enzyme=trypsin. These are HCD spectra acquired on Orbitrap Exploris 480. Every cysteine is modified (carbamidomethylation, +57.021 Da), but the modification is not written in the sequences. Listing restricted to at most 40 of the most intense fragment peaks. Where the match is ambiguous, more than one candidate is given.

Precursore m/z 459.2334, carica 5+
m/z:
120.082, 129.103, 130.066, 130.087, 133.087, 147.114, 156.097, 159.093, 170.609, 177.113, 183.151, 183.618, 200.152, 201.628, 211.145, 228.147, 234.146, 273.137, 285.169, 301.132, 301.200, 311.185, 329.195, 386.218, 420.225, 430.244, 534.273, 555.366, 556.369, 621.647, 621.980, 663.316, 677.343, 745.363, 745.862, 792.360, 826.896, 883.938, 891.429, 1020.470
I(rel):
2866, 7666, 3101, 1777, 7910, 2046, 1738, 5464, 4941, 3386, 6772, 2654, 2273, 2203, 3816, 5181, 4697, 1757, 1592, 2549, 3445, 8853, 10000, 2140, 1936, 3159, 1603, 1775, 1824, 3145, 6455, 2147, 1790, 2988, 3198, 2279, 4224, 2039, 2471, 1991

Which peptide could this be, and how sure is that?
{"RATTPLYHGFKEVEENWSK": "very high, 99%"}

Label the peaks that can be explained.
{"b(3)": 329.195, "b(3)-H2O": 311.185, "y(1)-H2O": 129.103, "PL-CO internal": 183.151, "y(15)+++ isotope": 621.980, "Imm-W": 159.093, "b(2)": 228.147, "y(2)": 234.146, "y(13)++": 826.896, "PL internal": 211.145, "a(3)": 301.200, "y(12)++ isotope": 745.862, "b(4)": 430.244, "y(15)+++": 621.647, "y(12)++": 745.363, "Imm-F": 120.082, "YH internal": 301.132, "y(7)": 891.429, "y(6)": 792.360, "a(2)": 200.152, "y(5)": 663.316, "y(1)": 147.114, "y(8)": 1020.470, "y(3)": 420.225, "y(1)-NH3": 130.087, "YH-CO internal": 273.137, "b(3)-H2O++": 156.097, "y(4)": 534.273}

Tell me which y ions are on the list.
y1, y2, y3, y4, y5, y6, y7, y8, y12, y13 and y15.